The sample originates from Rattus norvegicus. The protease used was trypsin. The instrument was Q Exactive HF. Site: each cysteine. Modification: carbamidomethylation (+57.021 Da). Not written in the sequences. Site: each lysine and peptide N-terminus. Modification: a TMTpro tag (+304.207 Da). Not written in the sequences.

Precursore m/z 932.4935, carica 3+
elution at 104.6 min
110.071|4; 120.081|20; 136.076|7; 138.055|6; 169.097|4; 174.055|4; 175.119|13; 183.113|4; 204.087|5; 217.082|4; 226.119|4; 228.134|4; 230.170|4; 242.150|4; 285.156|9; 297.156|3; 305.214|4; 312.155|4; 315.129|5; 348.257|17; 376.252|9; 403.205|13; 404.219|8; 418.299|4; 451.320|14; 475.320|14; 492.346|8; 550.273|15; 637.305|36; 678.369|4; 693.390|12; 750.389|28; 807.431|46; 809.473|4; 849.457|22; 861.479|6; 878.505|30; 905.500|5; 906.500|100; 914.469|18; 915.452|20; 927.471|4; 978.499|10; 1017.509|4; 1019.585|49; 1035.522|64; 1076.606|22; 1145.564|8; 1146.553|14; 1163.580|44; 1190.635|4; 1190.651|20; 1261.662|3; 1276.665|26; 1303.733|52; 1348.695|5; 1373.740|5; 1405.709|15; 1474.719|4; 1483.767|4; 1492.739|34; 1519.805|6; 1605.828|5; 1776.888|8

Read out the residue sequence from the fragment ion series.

Taking the precursor at m/z 932.4935 with its charge of 3+, we get a neutral mass of 2794.459 Da.

y series, read from the C-terminus, beginning at water plus a proton (19.018):
y1 175.119: +156.101 = R
y? 403.205: +228.086 = a gap that could be M + P, or N + N
y? 550.273: +147.068 = F
y? 637.305: +87.032 = S
y? 750.389: +113.084 = L/I
y? 849.457: +99.068 = V
y? 978.499: +129.042 = E
y? 1035.522: +57.023 = G
y? 1163.580: +128.058 = Q
y? 1276.665: +113.085 = L/I
y? 1405.709: +129.044 = E
y? 1492.739: +87.030 = S
y? 1605.828: +113.089 = L/I
y? 1776.888: +171.060 = a gap that could be G + N
Whole peptide (MH+) minus the last y ion: 1018.58 = unidentified residues

The b series goes from the N-terminus, and its starting value is a proton (1.007):
b1 376.252: +375.245 = A with the terminal +304.21
b2 475.320: +99.068 = V
b? 693.390: +218.070 = a gap that could be A + M(+15.99), or M + S
b? 807.431: +114.041 = N
b? 906.500: +99.069 = V
b? 1019.585: +113.085 = L/I
b? 1076.606: +57.021 = G
b? 1190.651: +114.045 = N
b? 1303.733: +113.082 = L/I
b? 1519.805: +216.072 = a gap that could be D + T, or E + S

Together the steps give AV[218.070 Da]NVLGNLSELQGEVLSF[228.086 Da]R, with each open stretch written as its mass. Leu and Ile weigh the same, so both are written L.

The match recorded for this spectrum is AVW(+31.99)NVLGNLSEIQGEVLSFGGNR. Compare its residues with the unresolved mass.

The gap of 218.070 is W(+31.99), calculated 218.069.
The gap of 228.086 is GGN, calculated 228.086.
Total: 2794.457 Da calculated, 2794.459 Da from the precursor.

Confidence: probable, 90%
Annotated peaks:
175.119	y1+
403.205	y4+
550.273	y5+
637.305	y6+
750.389	y7+
849.457	y8+
978.499	y9+
1035.522	y10+
1163.580	y11+
1276.665	y12+
1405.709	y13+
1492.739	y14+
1605.828	y15+
1776.888	y17+
376.252	b1+
475.320	b2+
693.390	b3+
807.431	b4+
906.500	b5+
1019.585	b6+
1076.606	b7+
1190.651	b8+
1303.733	b9+
1519.805	b11+
1017.509	y10-H2O+
1145.564	y11-H2O+
1146.553	y11-NH3+
1474.719	y14-H2O+
1373.740	b10-NH3+
348.257	a1+
878.505	a5+
217.082	internal-SE
228.134	internal-NL
242.150	internal-IQ
285.156	internal-LGN
315.129	internal-QGE
120.081	F immonium
305.214	intact tag